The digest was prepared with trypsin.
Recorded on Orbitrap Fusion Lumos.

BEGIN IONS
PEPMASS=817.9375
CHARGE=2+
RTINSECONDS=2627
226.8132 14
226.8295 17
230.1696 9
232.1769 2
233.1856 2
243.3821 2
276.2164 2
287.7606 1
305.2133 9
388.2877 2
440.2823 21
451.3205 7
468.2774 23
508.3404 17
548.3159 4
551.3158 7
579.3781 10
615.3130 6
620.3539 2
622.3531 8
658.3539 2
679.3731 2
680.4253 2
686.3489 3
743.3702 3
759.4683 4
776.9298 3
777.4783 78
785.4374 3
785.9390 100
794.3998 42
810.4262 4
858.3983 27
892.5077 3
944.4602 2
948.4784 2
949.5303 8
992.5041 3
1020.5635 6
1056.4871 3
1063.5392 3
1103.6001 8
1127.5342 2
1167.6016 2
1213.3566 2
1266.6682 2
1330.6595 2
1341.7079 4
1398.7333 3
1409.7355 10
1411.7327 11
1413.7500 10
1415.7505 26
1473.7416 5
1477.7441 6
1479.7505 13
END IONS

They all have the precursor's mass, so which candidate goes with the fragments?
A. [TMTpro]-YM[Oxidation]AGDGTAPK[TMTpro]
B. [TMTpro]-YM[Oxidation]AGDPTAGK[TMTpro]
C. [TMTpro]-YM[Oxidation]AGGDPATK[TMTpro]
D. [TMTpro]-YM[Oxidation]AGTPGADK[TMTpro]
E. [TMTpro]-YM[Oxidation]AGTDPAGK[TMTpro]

Option B. Matched b and y ions by option: 11 for A, 15 for B, 9 for C, 9 for D and 13 for E.

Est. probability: 99%
Annotated peaks: 305.2133 -> intact tag, 440.2823 -> a1, 451.3205 -> y1, 468.2774 -> b1, 508.3404 -> y2, 551.3158 -> b2-CH4SO, 579.3781 -> y3, 615.3130 -> b2, 622.3531 -> b3-CH4SO, 658.3539 -> a3, 679.3731 -> b4-CH4SO, 680.4253 -> y4, 686.3489 -> b3, 743.3702 -> b4, 759.4683 -> y5-H2O, 777.4783 -> y5, 785.9390 -> prec-CH4SO(2+), 794.3998 -> b5-CH4SO, 858.3983 -> b5, 892.5077 -> y6, 949.5303 -> y7, 992.5041 -> b7-CH4SO, 1020.5635 -> y8, 1063.5392 -> b8-CH4SO, 1103.6001 -> y9-CH4SO, 1127.5342 -> b8, 1167.6016 -> y9